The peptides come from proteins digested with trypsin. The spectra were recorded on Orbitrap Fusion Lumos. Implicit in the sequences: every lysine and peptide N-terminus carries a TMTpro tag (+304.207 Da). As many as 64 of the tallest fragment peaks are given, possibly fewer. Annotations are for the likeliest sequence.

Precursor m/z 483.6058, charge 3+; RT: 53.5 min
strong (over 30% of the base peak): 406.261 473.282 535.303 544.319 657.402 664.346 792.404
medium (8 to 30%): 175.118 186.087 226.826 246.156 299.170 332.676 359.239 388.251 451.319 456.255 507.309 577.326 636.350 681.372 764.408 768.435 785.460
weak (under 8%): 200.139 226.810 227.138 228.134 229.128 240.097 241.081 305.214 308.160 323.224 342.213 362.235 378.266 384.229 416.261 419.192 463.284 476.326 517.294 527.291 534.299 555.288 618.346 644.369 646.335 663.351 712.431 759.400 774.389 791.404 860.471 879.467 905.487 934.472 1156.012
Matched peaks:
175.118,y1
186.087,AN internal
200.139,NI-CO internal
228.134,NI internal
229.128,y2-NH3
246.156,y2
299.170,LAN internal
305.214,cleaved tag
342.213,y3-NH3
359.239,y3
378.266,a1
406.261,b1
456.255,y4-NH3
473.282,y4
507.309,a2
517.294,b2-H2O
527.291,y5-NH3
535.303,b2
544.319,y5
636.350,a3
646.335,b3-H2O
657.402,y6
664.346,b3
764.408,a4
768.435,y7-NH3
774.389,b4-H2O
785.460,y7
792.404,b4
905.487,b5
Suggested sequence: TEEQLANIAR (prob. 0.99)
Modifications: only the fixed ones
Calculated monoisotopic mass: 1447.7955 Da
Error: +0.0 ppm
Matched intensity: 78%
Bonds covered: 9 of 9
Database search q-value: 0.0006
Observed mass: 1447.796 Da
Residues the ladder does not order: none